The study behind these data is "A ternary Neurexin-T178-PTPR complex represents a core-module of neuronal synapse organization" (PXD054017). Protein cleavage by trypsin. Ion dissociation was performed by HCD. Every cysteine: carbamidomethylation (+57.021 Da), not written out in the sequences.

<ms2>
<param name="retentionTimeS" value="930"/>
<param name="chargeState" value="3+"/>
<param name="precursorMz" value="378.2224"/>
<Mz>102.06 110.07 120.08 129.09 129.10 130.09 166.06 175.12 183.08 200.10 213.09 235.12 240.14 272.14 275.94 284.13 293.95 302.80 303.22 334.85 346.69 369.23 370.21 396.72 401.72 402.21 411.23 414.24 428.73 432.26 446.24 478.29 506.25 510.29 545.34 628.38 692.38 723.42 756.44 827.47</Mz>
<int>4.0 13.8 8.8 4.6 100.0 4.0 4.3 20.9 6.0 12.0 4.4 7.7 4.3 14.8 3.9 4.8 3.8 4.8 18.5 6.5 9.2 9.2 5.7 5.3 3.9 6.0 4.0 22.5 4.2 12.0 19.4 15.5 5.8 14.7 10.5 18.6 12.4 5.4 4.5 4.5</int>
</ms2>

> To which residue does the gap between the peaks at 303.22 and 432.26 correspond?
They sit 129.04 apart, and that matches glutamate (E) (residue mass 129.04).

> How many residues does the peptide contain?
It contains 9 residues.

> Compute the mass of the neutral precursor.
M = (m/z − 1.00728) × 3 = 1131.645 Da.

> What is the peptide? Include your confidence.
LKAQM[+15.9949]IEKR, 0.99

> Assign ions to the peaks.
102.06 [immonium E] | 175.12 [y1+] | 303.22 [y2+] | 346.69 [y5++] | 401.72 [y6-H2O++] | 402.21 [y6-NH3++] | 414.24 [y7-CH4SO++] | 432.26 [y3+] | 446.24 [y7++] | 510.29 [y8++] | 545.34 [y4+] | 628.38 [y5-CH4SO+] | 692.38 [y5+] | 756.44 [y6-CH4SO+] | 827.47 [y7-CH4SO+]

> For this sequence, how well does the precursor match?
Calculated m/z: 378.2217; error: +1.7 ppm.

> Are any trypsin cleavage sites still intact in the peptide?
2 (after K2 and K8).

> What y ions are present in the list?
y1, y2, y3, y4, y5, y7 and y8.